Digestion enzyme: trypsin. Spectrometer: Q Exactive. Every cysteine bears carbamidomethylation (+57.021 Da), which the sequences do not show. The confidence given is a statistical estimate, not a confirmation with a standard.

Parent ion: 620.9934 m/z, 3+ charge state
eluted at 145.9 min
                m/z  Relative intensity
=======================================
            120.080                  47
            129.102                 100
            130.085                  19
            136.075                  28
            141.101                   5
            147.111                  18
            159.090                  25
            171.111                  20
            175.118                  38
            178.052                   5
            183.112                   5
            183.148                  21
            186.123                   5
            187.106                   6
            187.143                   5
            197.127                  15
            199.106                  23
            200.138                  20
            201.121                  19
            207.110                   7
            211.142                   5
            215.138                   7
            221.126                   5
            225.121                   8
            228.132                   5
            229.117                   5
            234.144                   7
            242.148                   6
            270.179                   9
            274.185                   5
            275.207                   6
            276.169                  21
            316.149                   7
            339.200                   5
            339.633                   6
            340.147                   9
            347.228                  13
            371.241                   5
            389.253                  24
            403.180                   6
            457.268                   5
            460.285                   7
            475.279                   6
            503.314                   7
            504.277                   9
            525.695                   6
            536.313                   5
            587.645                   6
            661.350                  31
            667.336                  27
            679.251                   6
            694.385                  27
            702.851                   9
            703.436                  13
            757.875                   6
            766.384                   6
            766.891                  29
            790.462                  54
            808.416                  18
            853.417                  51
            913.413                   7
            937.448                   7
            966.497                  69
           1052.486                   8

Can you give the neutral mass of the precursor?
1859.958 Da, where the mass equals 3 times (m/z − 1.00728).

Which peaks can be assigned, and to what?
[(147.111, "y1"), (234.144, "y2"), (347.228, "y3"), (475.279, "y4"), (661.350, "y6"), (808.416, "y7"), (937.448, "y8"), (1052.486, "y9"), (199.106, "b2"), (757.875, "b13²⁺"), (129.102, "y1-H2O"), (130.085, "y1-NH3"), (457.268, "y4-H2O"), (702.851, "y12-NH3²⁺"), (766.384, "y13-H2O²⁺"), (171.111, "a2"), (339.200, "PLQ internal"), (120.080, "imm(F)")]

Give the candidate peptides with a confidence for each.
TPLQQKLDEFGEQLSK 0.99
Likely interfering peptide: FKLWYTLDR, charge 2, m/z 621.34; its peaks: y1 175.118, b2 276.169, b3 389.253, y4 504.277, y5 667.336, y6 853.417, y7 966.497